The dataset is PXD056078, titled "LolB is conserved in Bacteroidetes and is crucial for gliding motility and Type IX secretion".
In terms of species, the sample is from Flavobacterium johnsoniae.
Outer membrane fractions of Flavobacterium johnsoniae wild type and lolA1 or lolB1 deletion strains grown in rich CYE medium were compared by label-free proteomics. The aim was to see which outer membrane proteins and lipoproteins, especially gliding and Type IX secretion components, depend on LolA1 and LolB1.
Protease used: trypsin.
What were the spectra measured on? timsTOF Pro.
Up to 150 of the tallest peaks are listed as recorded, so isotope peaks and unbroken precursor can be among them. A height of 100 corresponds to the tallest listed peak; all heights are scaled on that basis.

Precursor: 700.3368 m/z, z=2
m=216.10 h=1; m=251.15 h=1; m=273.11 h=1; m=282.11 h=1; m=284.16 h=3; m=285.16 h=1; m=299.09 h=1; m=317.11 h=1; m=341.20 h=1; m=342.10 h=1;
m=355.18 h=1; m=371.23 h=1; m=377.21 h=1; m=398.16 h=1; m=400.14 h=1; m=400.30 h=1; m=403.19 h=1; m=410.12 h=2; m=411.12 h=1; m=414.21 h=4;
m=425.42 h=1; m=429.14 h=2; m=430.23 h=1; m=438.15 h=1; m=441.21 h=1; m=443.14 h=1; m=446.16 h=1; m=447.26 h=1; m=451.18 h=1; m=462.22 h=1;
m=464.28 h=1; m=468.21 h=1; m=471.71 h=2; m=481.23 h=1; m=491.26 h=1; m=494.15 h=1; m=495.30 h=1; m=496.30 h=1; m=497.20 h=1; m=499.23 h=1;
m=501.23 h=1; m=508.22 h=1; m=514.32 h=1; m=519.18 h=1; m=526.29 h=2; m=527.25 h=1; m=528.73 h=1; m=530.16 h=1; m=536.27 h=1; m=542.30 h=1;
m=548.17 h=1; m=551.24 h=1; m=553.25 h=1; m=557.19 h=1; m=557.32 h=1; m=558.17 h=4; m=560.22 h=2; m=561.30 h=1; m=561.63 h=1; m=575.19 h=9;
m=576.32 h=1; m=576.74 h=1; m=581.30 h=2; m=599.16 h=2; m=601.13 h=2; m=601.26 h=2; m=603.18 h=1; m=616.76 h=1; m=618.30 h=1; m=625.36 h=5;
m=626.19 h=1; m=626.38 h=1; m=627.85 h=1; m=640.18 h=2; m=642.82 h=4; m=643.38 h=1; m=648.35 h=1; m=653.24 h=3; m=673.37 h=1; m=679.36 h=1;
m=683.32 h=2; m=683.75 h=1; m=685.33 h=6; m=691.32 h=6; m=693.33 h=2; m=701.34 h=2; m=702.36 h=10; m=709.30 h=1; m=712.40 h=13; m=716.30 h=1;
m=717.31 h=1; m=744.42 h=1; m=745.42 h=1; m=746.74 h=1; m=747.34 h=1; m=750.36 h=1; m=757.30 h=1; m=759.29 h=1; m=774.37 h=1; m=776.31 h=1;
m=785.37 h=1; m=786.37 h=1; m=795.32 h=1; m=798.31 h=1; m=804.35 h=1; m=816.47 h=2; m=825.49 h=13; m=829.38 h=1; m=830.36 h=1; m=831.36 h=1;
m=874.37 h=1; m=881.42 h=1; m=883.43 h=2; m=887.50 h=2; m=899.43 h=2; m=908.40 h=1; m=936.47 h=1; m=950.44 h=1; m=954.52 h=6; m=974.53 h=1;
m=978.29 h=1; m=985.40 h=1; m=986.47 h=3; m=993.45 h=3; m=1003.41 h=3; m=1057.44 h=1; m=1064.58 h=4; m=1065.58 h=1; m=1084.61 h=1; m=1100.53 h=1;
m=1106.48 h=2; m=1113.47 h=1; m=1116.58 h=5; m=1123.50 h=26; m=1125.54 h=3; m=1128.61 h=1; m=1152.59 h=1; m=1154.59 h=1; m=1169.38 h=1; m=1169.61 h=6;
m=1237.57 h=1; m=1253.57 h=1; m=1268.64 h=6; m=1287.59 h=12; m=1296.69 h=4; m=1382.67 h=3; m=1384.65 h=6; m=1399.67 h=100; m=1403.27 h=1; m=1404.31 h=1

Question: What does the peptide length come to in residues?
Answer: Its length is 12 residues.

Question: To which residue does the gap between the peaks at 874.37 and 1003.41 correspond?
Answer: That is a gap of 129.04, so it matches glutamate (E) (residue mass 129.04).

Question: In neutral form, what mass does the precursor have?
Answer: 1398.659 Da, calculated as (m/z − 1.00728) × 2.

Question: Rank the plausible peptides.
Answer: DDSQELSVEIHK
Certainty: firm, 99%
Other contenders: none close

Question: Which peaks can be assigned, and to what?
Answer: {"1399.67": "precursor", "825.49": "y7", "712.40": "y6", "575.19": "b5", "954.52": "y8", "1169.61": "y10", "691.32": "precursor-H2O^2", "625.36": "y5", "558.17": "b5-NH3", "642.82": "y11^2", "1003.41": "b9", "526.29": "y4", "757.30": "b7-H2O", "985.40": "b9-H2O", "1152.59": "y10-NH3", "874.37": "b8"}
Probable second peptide in the scan: LYHSDVNYNFK, 2+, precursor 700.33. Ions: b3 414.21, y5 685.33, b7 829.38, b9 1106.48, y9 1123.50